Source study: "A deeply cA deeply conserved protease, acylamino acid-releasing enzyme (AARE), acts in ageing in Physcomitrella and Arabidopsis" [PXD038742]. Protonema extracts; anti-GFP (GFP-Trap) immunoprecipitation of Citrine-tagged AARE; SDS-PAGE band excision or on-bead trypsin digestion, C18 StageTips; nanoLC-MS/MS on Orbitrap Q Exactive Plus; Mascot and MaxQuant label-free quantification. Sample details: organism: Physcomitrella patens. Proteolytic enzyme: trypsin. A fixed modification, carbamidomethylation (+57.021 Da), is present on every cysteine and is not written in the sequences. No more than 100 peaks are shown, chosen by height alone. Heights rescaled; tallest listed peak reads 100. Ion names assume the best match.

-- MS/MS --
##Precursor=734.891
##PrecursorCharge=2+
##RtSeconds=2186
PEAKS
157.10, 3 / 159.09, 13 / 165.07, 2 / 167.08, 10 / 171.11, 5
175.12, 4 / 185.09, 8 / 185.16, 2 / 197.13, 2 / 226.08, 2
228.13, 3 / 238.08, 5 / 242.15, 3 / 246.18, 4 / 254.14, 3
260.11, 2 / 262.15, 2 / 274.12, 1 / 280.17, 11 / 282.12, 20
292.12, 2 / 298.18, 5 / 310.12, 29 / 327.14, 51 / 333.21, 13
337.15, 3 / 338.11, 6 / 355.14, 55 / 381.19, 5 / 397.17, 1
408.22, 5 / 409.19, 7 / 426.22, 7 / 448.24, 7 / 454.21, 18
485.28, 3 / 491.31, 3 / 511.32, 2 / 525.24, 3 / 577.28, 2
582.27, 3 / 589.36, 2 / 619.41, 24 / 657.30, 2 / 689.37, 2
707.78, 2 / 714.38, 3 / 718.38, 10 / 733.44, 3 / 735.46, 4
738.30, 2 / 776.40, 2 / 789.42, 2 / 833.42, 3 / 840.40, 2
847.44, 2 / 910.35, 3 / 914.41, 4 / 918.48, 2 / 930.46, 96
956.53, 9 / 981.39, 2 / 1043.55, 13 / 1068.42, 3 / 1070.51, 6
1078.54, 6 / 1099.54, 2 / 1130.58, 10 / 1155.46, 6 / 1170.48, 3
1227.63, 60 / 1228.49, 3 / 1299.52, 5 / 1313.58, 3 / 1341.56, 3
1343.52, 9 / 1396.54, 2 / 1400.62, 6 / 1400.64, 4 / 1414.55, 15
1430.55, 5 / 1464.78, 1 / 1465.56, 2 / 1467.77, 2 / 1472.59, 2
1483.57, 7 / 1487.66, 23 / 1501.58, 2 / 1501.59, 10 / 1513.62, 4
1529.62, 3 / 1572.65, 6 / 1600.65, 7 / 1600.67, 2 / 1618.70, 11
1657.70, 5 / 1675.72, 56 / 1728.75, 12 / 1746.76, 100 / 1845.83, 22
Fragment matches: y_1 (175.12), y_2 (262.15), y_6 (718.38), y_7 (833.42), y_8 (930.46), y_9 (1043.55), y_10 (1130.58), y_11 (1227.63), b_3 (242.15), b_5-H2O (408.22), internal-IPS-H2O (280.17), internal-IPS (298.18)
Best candidate: GAIPSLPDQNTISR, probability 99%
Mods: none
Monoisotopic mass: 1467.7682 Da
Bonds covered: 8 of 13
Source protein: fructokinase (LOC112278449, A0A7I4CW46)
Protein positions: 389-402
Measured neutral mass: 1467.767 Da
Order not fixed by the main ion series: G1-I3, Q9-I12